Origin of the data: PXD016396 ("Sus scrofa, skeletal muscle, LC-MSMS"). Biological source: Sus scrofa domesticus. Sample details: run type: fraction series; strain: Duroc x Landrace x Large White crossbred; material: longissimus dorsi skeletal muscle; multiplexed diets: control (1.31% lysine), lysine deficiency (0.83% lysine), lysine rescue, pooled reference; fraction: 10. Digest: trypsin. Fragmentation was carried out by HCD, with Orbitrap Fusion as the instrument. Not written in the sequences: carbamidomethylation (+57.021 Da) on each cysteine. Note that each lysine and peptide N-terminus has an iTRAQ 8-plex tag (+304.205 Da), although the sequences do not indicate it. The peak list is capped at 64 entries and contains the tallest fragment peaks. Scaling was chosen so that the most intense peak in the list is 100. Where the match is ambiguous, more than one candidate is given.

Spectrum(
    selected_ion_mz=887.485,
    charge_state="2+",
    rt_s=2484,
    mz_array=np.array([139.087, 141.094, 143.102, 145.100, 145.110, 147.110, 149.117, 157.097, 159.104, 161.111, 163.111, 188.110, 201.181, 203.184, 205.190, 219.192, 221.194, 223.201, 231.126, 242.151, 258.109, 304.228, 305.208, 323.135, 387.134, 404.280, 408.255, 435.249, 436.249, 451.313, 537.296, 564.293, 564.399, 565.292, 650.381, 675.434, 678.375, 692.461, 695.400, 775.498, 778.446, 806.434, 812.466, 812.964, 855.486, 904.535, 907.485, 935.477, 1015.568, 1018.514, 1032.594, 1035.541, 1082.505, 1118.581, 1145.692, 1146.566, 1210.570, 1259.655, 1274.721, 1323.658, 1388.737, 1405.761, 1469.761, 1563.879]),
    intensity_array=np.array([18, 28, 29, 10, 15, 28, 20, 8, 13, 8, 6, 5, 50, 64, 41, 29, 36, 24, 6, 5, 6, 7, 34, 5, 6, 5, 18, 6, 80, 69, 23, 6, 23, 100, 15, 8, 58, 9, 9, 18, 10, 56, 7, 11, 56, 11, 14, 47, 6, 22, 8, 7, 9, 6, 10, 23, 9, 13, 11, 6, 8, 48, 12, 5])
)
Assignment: MEIQEM(ox)QLK
Probability correct: 50%
Also possible: MELQEM(ox)QLK (50%)
I/L variants: identical fragment masses.
Measured neutral mass: 1772.955 Da
Interpreted peaks, taking the likeliest candidate: 565.292 = b2 | 436.249 = b1 | 451.313 = y1 | 678.375 = b3 | 806.434 = b4 | 855.486 = precursor-CH4SO++ | 935.477 = b5 | 537.296 = a2 | 564.399 = y2 | 1146.566 = b7-CH4SO | 1018.514 = b6-CH4SO | 775.498 = y4-CH4SO | 408.255 = a1 | 650.381 = a3 | 907.485 = a5 | 1259.655 = b8-CH4SO | 904.535 = y5-CH4SO | 1274.721 = y8-CH4SO | 1210.570 = b7 | 692.461 = y3 | 1082.505 = b6 | 675.434 = y3-NH3 | 1032.594 = y6-CH4SO | 1323.658 = b8